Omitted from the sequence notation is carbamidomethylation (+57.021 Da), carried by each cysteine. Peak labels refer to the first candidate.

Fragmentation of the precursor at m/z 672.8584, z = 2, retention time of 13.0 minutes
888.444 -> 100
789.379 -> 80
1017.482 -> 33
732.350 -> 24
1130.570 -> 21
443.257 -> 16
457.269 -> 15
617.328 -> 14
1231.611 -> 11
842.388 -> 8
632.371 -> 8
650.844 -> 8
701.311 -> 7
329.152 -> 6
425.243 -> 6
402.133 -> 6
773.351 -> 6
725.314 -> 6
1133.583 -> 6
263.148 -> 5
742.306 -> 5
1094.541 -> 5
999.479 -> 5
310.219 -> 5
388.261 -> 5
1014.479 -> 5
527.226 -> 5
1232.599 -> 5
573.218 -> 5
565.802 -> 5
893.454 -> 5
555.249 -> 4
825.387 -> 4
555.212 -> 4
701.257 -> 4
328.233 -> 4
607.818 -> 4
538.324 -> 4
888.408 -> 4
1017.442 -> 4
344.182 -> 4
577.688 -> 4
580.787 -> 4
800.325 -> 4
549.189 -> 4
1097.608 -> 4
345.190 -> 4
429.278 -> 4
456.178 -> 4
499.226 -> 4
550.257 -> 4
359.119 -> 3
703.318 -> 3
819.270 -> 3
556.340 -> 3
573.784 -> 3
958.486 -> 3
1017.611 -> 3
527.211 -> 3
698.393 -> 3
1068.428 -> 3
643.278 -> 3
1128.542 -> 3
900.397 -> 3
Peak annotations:
mz,ion
388.261,y4
617.328,y6
732.350,y7
789.379,y8
888.444,y9
1017.482,y10
1130.570,y11
1231.611,y12
457.269,b4
556.340,b5
999.479,y10-H2O
538.324,b5-H2O
825.387,b8-H2O
344.182,int(TLE)
Top hit: ITLEVGDDNVAAK
How sure: high
Mods: none | Formula: C57H97N15O22 | Theoretical neutral mass: 1343.6933 Da | Precursor mass error: +6.7 ppm | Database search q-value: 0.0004

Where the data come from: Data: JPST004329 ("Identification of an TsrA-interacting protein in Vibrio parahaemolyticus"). The sample: organism: Vibrio parahaemolyticus; strain: RIMD2210633. The protease here was trypsin.